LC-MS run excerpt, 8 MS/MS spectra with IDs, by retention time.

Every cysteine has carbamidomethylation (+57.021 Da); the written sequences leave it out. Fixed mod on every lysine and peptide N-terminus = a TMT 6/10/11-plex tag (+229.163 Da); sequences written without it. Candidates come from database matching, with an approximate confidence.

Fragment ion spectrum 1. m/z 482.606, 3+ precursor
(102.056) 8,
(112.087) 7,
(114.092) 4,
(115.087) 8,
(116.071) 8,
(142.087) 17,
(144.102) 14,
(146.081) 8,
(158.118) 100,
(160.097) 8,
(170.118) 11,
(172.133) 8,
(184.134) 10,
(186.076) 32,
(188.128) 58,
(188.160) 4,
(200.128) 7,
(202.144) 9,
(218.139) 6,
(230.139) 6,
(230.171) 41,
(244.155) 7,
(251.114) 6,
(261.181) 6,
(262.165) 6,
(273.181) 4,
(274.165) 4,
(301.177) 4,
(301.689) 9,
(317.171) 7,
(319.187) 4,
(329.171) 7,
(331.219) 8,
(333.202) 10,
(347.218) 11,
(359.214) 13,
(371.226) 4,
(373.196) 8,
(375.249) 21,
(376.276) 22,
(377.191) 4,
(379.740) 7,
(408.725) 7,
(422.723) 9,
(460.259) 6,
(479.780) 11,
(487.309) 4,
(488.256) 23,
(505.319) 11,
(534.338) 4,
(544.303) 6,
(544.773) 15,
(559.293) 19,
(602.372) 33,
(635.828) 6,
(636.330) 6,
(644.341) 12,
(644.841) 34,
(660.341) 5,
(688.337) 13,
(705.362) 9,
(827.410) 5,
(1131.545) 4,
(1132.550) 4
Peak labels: [(376.276, "y1 +K"), (505.319, "y2 +E"), (602.372, "y3 +P"), (301.689, "y3++"), (379.740, "y4++ +R"), (479.780, "y6++ +AE"), (544.303, "y7++ +E"), (359.214, "b1 +E"), (488.256, "b2 +E"), (559.293, "b3 +A"), (688.337, "b4 +E"), (422.723, "b5++ +R"), (487.309, "y2-H2O"), (244.155, "y2-H2O++"), (371.226, "y4-NH3++"), (827.410, "b5-NH3"), (331.219, "a1"), (460.259, "a2"), (660.341, "a4"), (102.056, "Imm-E"), (112.087, "Imm-R-NH3"), (230.171, "tag ion")]
Peptide: EEAERPEK
How sure: 99%
Competing matches: nothing close
PTMs: only the fixed ones | Intensity explained: 34%

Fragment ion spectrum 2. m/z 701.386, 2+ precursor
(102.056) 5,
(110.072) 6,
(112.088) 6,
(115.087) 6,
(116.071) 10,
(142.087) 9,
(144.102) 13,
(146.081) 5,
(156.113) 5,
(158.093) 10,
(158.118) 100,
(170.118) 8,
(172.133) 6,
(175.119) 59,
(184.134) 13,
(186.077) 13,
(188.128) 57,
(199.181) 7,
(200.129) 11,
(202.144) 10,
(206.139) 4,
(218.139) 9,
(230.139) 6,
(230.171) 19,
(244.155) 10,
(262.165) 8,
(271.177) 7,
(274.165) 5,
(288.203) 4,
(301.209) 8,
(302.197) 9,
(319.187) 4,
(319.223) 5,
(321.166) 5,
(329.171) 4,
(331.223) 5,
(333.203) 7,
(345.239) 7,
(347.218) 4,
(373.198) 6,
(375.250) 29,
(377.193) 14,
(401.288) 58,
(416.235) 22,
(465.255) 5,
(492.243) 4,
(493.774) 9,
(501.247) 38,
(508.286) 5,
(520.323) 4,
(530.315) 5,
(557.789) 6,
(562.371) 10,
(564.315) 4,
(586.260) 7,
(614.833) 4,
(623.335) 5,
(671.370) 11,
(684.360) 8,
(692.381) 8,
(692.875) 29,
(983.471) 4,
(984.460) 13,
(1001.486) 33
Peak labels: [(175.119, "y1 +R"), (288.203, "y2 +I"), (401.288, "y3 +I"), (493.774, "y8++"), (301.209, "b1 +A"), (416.235, "b2 +D"), (1001.486, "b7"), (501.247, "b7++"), (557.789, "b8++ +I"), (158.093, "y1-NH3"), (271.177, "y2-NH3"), (983.471, "b7-H2O"), (984.460, "b7-NH3"), (492.243, "b7-H2O++"), (692.381, "parent-H2O++"), (692.875, "parent-NH3++"), (102.056, "Imm-E"), (112.088, "Imm-R-NH3"), (230.171, "tag ion")]
Peptide: ADRENADIIR
How sure: 95%
Competing matches: nothing close
PTMs: only the fixed ones | Intensity explained: 41%

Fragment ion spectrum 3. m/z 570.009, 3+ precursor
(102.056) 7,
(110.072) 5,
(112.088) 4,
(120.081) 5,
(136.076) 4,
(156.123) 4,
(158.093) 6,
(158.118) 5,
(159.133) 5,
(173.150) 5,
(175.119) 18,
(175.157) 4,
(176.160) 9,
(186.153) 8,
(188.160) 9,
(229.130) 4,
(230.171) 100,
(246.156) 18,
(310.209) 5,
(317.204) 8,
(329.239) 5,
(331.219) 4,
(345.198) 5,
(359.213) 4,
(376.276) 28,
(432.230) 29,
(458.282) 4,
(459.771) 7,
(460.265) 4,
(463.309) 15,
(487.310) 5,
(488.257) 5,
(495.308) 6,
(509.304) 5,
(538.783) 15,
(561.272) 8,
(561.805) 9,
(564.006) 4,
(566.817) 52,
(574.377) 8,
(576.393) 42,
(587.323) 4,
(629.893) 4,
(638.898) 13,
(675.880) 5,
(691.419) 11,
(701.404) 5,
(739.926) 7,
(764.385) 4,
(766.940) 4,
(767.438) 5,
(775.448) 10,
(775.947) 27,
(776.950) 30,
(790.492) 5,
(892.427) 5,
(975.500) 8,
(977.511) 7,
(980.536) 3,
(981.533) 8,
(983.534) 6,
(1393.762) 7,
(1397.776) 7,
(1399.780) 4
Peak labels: [(376.276, "y1 +K"), (463.309, "y2 +S"), (576.393, "y3 +L"), (691.419, "y4 +D"), (790.492, "y5 +V"), (574.377, "y6++ +K"), (638.898, "y7++ +E"), (317.204, "b1 +S"), (432.230, "b2 +D"), (561.272, "b3 +E"), (459.771, "b4++ +K"), (509.304, "b5++ +V"), (566.817, "b6++ +D"), (629.893, "y7-H2O++"), (564.006, "parent-H2O+++"), (701.404, "int(DEKV)"), (102.056, "Imm-E"), (230.171, "tag ion")]
Peptide: SDEKVDLSK
How sure: 99%
Competing matches: nothing close
PTMs: only the fixed ones | Intensity explained: 51%

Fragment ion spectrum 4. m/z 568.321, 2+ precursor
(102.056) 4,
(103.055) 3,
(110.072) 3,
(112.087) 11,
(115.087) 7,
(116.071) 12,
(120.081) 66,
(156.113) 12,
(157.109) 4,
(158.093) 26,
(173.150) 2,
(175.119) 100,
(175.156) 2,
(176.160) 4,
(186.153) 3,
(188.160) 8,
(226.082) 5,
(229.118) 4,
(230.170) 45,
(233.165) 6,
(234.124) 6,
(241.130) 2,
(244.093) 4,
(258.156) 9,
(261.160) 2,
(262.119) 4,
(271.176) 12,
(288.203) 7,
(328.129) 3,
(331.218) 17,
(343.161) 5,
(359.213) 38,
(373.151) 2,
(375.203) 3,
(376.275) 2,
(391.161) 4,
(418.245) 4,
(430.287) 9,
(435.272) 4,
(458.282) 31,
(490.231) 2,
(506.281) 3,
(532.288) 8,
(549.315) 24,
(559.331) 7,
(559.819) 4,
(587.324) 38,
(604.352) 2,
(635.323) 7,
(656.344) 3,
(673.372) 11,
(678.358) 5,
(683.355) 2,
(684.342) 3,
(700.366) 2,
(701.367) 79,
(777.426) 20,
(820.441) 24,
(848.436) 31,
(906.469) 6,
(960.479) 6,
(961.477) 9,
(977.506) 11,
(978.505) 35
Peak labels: [(175.119, "y1 +R"), (288.203, "y2 +L"), (435.272, "y3 +F"), (549.315, "y4 +N"), (678.358, "y5 +E"), (777.426, "y6 +V"), (359.213, "b1 +E"), (458.282, "b2 +V"), (587.324, "b3 +E"), (701.367, "b4 +N"), (848.436, "b5 +F"), (157.109, "y1-H2O"), (158.093, "y1-NH3"), (271.176, "y2-NH3"), (418.245, "y3-NH3"), (532.288, "y4-NH3"), (683.355, "b4-H2O"), (684.342, "b4-NH3"), (331.218, "a1"), (430.287, "a2"), (559.331, "a3"), (673.372, "a4"), (820.441, "a5"), (226.082, "int(EN-H2O)"), (229.118, "int(VE)"), (233.165, "int(FL-CO)"), (234.124, "int(NF-CO)"), (244.093, "int(EN)"), (261.160, "int(FL)"), (262.119, "int(NF)"), (343.161, "int(VEN)"), (373.151, "int(ENF-H2O)"), (375.203, "int(NFL)"), (391.161, "int(ENF)"), (490.231, "int(VENF)"), (102.056, "Imm-E"), (112.087, "Imm-R-NH3"), (120.081, "Imm-F"), (230.170, "tag ion")]
Peptide: EVENFLR
How sure: 99%
Competing matches: nothing close
PTMs: only the fixed ones | Intensity explained: 81%

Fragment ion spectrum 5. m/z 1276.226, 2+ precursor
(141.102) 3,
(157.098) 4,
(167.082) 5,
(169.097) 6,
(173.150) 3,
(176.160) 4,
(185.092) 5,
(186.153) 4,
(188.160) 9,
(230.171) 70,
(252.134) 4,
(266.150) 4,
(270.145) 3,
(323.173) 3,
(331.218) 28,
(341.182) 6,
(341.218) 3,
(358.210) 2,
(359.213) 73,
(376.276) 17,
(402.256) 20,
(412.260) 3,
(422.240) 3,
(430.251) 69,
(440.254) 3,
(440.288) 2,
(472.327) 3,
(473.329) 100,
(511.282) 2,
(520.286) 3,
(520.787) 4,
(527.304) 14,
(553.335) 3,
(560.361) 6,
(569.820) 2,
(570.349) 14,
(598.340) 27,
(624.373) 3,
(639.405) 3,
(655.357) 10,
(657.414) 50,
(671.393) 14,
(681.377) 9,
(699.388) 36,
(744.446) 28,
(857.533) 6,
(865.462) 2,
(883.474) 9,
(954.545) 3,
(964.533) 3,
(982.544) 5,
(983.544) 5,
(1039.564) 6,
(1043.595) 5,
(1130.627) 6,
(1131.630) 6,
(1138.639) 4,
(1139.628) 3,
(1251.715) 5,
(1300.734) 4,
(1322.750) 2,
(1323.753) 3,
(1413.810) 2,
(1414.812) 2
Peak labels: [(376.276, "y1 +K"), (473.329, "y2 +P"), (560.361, "y3 +S"), (657.414, "y4 +P"), (744.446, "y5 +S"), (857.533, "y6 +I"), (1043.595, "y8 +GE"), (1130.627, "y9 +S"), (1300.734, "y11 +AV"), (1413.810, "y12 +I"), (359.213, "b1 +E"), (430.251, "b2 +A"), (527.304, "b3 +P"), (598.340, "b4 +A"), (699.388, "b5 +T"), (883.474, "b7 +PS"), (982.544, "b8 +V"), (1039.564, "b9 +G"), (1138.639, "b10 +V"), (1251.715, "b11 +I"), (1322.750, "b12 +A"), (639.405, "y4-H2O"), (681.377, "b5-H2O"), (865.462, "b7-H2O"), (964.533, "b8-H2O"), (331.218, "a1"), (402.256, "a2"), (570.349, "a4"), (671.393, "a5"), (954.545, "a8"), (141.102, "int(AP-CO)"), (157.098, "int(VG)"), (167.082, "int(PS-H2O)"), (169.097, "int(AP)"), (185.092, "int(PS)"), (252.134, "int(PAT-H2O)"), (270.145, "int(PAT)"), (341.182, "int(APAT)"), (341.218, "int(GVIA)"), (440.254, "int(PSVGV)"), (553.335, "int(PSVGVI)"), (230.171, "tag ion"), (983.544, "b8 iso1"), (1131.630, "y9 iso1"), (1323.753, "b12 iso1"), (1414.812, "y12 iso1")]
Peptide: EAPATPSVGVIAVSGEISPSPK
How sure: 99%
Competing matches: nothing close
PTMs: only the fixed ones | Intensity explained: 91%

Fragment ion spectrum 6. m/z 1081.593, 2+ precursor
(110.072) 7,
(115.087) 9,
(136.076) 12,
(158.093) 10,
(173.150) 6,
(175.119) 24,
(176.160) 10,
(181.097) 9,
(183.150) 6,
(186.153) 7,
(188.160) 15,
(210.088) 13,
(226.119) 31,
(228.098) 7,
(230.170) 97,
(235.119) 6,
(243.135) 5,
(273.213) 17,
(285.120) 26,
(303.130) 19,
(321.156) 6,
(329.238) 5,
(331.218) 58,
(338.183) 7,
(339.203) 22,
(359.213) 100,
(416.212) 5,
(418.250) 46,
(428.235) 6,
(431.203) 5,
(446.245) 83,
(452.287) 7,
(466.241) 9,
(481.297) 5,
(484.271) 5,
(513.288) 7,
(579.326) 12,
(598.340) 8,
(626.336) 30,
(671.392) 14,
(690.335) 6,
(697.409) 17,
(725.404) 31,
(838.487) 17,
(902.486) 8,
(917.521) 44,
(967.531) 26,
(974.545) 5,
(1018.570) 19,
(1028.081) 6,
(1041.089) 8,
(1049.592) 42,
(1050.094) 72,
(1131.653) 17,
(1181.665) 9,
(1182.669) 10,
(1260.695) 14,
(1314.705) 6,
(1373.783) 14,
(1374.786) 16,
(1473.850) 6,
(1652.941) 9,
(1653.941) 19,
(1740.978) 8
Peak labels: [(175.119, "y1 +R"), (338.183, "y2 +Y"), (466.241, "y3 +Q"), (579.326, "y4 +I"), (917.521, "y7 +PQI"), (1018.570, "y8 +T"), (1131.653, "y9 +L"), (1260.695, "y10 +E"), (1373.783, "y11 +L"), (359.213, "b1 +E"), (446.245, "b2 +S"), (690.335, "b4 +PM[Oxidation]"), (902.486, "b6 +VL"), (158.093, "y1-NH3"), (321.156, "y2-NH3"), (1652.941, "y14-CH4SO"), (428.235, "b2-H2O"), (626.336, "b4-CH4SO"), (725.404, "b5-CH4SO"), (838.487, "b6-CH4SO"), (967.531, "b7-CH4SO"), (1181.665, "b9-CH4SO"), (331.218, "a1"), (418.250, "a2"), (1049.592, "parent-CH4SO++"), (226.119, "int(PQ)"), (243.135, "int(LE)"), (339.203, "int(PQI)"), (452.287, "int(PQII)"), (136.076, "Imm-Y"), (230.170, "tag ion"), (1050.094, "parent-CH4SO++ iso1"), (1182.669, "b9-CH4SO iso1"), (1374.786, "y11 iso1")]
Peptide: ESPM[Oxidation]VLELTPQIIQYR
How sure: 99%
Competing matches: nothing close
PTMs: oxidation on M4 | Intensity explained: 76%

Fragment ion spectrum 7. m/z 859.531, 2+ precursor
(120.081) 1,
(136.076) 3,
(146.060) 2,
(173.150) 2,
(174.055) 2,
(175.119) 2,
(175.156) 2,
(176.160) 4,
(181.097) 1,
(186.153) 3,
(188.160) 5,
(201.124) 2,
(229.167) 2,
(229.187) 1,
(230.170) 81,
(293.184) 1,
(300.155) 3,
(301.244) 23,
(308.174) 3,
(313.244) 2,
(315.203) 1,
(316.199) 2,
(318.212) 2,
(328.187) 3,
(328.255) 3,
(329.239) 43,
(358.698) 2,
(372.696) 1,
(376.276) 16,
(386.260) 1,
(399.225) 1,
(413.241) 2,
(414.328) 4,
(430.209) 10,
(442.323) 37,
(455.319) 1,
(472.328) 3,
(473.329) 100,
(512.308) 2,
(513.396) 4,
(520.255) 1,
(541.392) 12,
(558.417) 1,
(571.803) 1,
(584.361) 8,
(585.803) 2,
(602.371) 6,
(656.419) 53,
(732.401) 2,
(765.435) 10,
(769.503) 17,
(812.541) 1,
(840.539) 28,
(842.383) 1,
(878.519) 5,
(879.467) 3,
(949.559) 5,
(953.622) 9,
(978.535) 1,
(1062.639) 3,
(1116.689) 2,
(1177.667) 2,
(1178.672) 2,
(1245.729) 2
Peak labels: [(376.276, "y1 +K"), (473.329, "y2 +P"), (602.371, "y3 +E"), (765.435, "y4 +Y"), (878.519, "y5 +I"), (949.559, "y6 +A"), (1062.639, "y7 +L"), (1177.667, "y8 +D"), (329.239, "b1 +V"), (442.323, "b2 +L"), (541.392, "b3 +V"), (656.419, "b4 +D"), (769.503, "b5 +L"), (840.539, "b6 +A"), (953.622, "b7 +I"), (1116.689, "b8 +Y"), (1245.729, "b9 +E"), (455.319, "y2-H2O"), (584.361, "y3-H2O"), (301.244, "a1"), (414.328, "a2"), (513.396, "a3"), (812.541, "a6"), (300.155, "int(DLA)"), (328.187, "int(LVD)"), (399.225, "int(VDLA)"), (413.241, "int(DLAI)"), (136.076, "Imm-Y"), (230.170, "tag ion"), (1178.672, "y8 iso1")]
Peptide: VLVDLAIYEPK
How sure: 99%
Competing matches: nothing close
PTMs: only the fixed ones | Intensity explained: 87%

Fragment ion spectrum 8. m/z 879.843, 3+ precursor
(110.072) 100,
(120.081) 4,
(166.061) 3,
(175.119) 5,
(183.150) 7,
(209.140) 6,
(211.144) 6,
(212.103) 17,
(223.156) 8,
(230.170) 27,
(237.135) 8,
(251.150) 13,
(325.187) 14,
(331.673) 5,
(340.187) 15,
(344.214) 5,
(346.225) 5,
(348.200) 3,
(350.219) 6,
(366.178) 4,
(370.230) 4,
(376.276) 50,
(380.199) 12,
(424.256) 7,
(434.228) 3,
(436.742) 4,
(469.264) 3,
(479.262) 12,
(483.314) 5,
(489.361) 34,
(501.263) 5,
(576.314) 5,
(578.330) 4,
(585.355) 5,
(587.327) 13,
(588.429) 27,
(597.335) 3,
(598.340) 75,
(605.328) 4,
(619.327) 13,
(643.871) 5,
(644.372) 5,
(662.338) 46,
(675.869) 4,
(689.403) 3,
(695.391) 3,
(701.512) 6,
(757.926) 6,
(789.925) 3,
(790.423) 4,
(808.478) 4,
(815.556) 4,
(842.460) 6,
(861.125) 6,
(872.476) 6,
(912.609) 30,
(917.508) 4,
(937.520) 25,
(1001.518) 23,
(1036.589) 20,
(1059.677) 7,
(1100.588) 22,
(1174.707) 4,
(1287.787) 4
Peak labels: [(376.276, "y1 +K"), (489.361, "y2 +I"), (588.429, "y3 +V"), (701.512, "y4 +I"), (815.556, "y5 +N"), (912.609, "y6 +P"), (1059.677, "y7 +F"), (1174.707, "y8 +D"), (1287.787, "y9 +L"), (434.228, "b2 +GM[Oxidation]"), (662.338, "b4 +LD"), (872.476, "b6 +PL"), (1001.518, "b7 +E"), (1100.588, "b8 +V"), (619.327, "b9++ +H"), (675.869, "b10++ +L"), (789.925, "b12++ +LD"), (370.230, "b2-CH4SO"), (483.314, "b3-CH4SO"), (598.340, "b4-CH4SO"), (695.391, "b5-CH4SO"), (808.478, "b6-CH4SO"), (937.520, "b7-CH4SO"), (1036.589, "b8-CH4SO"), (183.150, "int(PL-CO)"), (209.140, "int(VH-CO)"), (211.144, "int(PL)"), (212.103, "int(PN)"), (223.156, "int(HL-CO)"), (237.135, "int(VH)"), (251.150, "int(HL)"), (325.187, "int(PNI)"), (340.187, "int(PLE)"), (350.219, "int(VHL)"), (366.178, "int(EVH)"), (424.256, "int(PNIV)"), (479.262, "int(LEVH)"), (576.314, "int(PLEVH)"), (689.403, "int(PLEVHL)"), (110.072, "Imm-H"), (120.081, "Imm-F"), (230.170, "tag ion"), (790.423, "b12++ iso1")]
Peptide: GM[Oxidation]LDPLEVHLLDFPNIVIK
How sure: 99%
Competing matches: nothing close
PTMs: oxidation on M2 | Intensity explained: 86%

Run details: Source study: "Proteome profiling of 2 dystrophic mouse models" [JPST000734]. Sample organism: Mus musculus. Sample details: strain: C57BL/6 background; material: tibialis anterior muscle; health: mixed: healthy and Duchenne muscular dystrophy models; time: 16 weeks of age; multiplexed genotypes: wild type, mdx, mdx52 (3 mice each); fraction: IEF fraction 46. Enzymatic digestion was performed using trypsin. The fragmentation method was HCD, and the measurements were made on Q Exactive.